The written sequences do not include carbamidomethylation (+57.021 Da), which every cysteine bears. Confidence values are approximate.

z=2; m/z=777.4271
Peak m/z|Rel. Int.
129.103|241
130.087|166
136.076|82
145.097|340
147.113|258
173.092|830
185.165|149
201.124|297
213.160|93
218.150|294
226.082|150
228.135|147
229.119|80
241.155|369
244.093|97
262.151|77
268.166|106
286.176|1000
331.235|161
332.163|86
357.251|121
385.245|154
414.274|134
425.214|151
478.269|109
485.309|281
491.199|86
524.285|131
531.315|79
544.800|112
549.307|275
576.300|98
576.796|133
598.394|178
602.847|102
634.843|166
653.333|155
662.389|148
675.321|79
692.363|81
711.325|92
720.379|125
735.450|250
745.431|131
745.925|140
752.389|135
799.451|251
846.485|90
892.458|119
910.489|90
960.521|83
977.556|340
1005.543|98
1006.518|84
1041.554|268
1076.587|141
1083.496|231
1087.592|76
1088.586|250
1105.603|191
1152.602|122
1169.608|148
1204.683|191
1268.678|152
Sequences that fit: {"TAIVQNQHLAM[Oxidation]LAK": "confident"}
Mods: oxidation on M11
Calculated mass: 1552.8395 Da
Error: +0.1 ppm
Matched intensity: 70%
Cleavages seen: 11 of 13
Protein: Ribonuclease 3 (DROSHA, Q9NRR4)
Order not shown by the fragments: T1-A2, N6-Q7
Peak annotations: 147.113: y1, 218.150: y2, 331.235: y3, 478.269: y4, 549.307: y5, 662.389: y6, 799.451: y7, 1041.554: y9, 1169.608: y10, 1268.678: y11, 634.843: y11(2+), 173.092: b2, 286.176: b3, 385.245: b4, 892.458: b8, 1005.543: b9, 1076.587: b10, 129.103: y1-H2O, 130.087: y1-NH3, 201.124: y2-NH3, 414.274: y4-CH4SO, 485.309: y5-CH4SO, 598.394: y6-CH4SO, 735.450: y7-CH4SO, 910.489: y8-NH3, 576.796: y10-NH3(2+), 1204.683: y11-CH4SO, 602.847: y11-CH4SO(2+), 268.166: b3-H2O, 145.097: a2, 357.251: a4, 977.556: a9, 745.431: precursor-CH4SO(2+), 185.165: internal IV-CO, 213.160: internal IV, 228.135: internal VQ, 332.163: internal LAM[Oxidation]

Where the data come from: Sample organism: Homo sapiens. The digesting enzyme was trypsin. Method used for fragmentation: HCD.